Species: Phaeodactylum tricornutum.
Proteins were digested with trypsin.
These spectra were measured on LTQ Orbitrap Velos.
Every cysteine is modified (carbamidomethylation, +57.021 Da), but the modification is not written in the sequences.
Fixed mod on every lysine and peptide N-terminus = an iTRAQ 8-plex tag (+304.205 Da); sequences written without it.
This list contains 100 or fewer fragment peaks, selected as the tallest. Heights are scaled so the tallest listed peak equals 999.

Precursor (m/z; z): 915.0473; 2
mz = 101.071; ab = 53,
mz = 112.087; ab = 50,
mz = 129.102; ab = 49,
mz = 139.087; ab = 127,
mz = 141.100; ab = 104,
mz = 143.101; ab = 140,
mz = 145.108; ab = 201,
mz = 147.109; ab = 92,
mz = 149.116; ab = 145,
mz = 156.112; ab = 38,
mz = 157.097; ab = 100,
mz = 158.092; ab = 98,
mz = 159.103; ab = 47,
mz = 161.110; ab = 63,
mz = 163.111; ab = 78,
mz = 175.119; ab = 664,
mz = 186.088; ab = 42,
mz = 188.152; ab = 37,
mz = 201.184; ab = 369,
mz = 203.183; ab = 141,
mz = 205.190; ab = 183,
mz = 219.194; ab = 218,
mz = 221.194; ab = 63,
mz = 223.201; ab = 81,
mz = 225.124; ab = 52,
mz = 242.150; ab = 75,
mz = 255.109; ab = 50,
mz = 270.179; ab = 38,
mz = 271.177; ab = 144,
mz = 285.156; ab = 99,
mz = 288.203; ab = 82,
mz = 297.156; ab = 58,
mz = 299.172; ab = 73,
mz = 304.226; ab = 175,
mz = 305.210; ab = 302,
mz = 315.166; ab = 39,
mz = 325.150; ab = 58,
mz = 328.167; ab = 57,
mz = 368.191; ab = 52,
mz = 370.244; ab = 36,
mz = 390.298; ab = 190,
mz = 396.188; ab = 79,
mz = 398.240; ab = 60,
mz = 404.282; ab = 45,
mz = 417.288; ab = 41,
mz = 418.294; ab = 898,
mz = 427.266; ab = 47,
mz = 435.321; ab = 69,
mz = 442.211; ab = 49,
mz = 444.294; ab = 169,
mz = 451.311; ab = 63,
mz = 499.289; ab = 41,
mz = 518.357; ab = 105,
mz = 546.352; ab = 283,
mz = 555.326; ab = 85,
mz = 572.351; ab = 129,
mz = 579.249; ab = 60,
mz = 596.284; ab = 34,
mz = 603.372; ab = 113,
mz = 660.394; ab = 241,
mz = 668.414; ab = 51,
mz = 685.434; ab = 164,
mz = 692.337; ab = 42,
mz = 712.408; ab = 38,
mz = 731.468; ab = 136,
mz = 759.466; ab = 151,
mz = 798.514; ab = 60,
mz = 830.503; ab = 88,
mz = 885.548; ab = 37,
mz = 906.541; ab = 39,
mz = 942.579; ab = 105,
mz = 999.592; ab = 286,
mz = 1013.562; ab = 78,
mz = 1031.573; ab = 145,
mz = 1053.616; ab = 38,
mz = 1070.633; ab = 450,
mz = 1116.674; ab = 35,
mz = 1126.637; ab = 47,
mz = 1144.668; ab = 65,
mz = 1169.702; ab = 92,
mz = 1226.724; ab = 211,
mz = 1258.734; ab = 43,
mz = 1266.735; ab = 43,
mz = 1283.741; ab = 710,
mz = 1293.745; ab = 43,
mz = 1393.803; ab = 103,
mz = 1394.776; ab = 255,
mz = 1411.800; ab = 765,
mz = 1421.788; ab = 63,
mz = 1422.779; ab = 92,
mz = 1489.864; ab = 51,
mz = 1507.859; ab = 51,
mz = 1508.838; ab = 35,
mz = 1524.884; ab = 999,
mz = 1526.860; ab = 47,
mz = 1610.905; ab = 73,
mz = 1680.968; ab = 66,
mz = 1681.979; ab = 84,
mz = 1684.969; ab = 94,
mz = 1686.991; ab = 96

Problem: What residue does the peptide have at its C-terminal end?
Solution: R (arginine).

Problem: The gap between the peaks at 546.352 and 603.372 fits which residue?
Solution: Spacing 57.020 -> glycine (G), residue mass 57.021.

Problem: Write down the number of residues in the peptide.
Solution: The peptide has 16 residues.

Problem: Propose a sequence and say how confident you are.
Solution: LQGGVAGGSILQGVLR, probability 99%

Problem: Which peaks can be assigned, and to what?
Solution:
ion	m/z
imm(Q)	101.071
imm(R-NH3)	112.087
GV-CO internal	129.102
GV internal	157.097
y1-NH3	158.092
y1	175.119
QG internal	186.088
LQ internal	242.150
GVL internal	270.179
y2-NH3	271.177
QGV internal	285.156
y2	288.203
LQG internal	299.172
tag ion	305.210
GGSI internal	315.166
y3-NH3	370.244
a1	390.298
LQGV internal	398.240
b1	418.294
y4-NH3	427.266
y4	444.294
a2	518.357
b2	546.352
y5-NH3	555.326
y5	572.351
b3	603.372
b4	660.394
y6-NH3	668.414
y6	685.434
a5	731.468
b5	759.466
y7	798.514
b6	830.503
y8	885.548
parent-NH3^2	906.541
y9	942.579
y10	999.592
b9-H2O	1013.562
b9	1031.573
y11-NH3	1053.616
y11	1070.633
a10	1116.674
b10-H2O	1126.637
b10	1144.668
y12	1169.702
y13	1226.724
y14-NH3	1266.735
y14	1283.741
y15-H2O	1393.803
y15-NH3	1394.776
y15	1411.800
b14-NH3	1524.884

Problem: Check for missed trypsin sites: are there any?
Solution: No missed cleavages.

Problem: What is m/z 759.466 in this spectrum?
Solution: That's b5 at m/z 759.466, in other words the first 5 residues (LQGGV), charge 1+.